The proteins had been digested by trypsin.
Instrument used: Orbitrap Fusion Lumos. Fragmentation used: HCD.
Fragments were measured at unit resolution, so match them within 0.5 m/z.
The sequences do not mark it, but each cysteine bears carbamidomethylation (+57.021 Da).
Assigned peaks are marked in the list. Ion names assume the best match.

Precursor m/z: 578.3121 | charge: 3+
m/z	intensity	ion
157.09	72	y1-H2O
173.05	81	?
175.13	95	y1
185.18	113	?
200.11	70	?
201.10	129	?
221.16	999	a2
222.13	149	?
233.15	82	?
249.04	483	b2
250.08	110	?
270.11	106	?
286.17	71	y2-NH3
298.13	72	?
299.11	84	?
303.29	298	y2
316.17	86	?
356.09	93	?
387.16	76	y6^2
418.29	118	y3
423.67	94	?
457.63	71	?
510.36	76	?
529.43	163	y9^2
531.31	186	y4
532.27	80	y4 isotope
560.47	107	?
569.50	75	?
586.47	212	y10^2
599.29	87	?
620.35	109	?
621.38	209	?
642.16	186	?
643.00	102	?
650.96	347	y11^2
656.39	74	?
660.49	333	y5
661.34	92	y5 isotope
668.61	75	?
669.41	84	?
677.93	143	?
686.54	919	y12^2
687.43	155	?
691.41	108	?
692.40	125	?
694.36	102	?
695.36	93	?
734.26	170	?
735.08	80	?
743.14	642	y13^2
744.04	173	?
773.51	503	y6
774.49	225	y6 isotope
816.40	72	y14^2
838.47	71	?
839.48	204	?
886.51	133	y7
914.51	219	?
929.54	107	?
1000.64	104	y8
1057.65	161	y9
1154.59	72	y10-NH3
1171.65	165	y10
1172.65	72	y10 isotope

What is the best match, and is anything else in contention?
TFIAENGNILEIDKR (near certain)

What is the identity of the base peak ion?
The ion a2 gives the peak at m/z 221.16; it corresponds to the first 2 residues (TF), charge 1+, minus CO.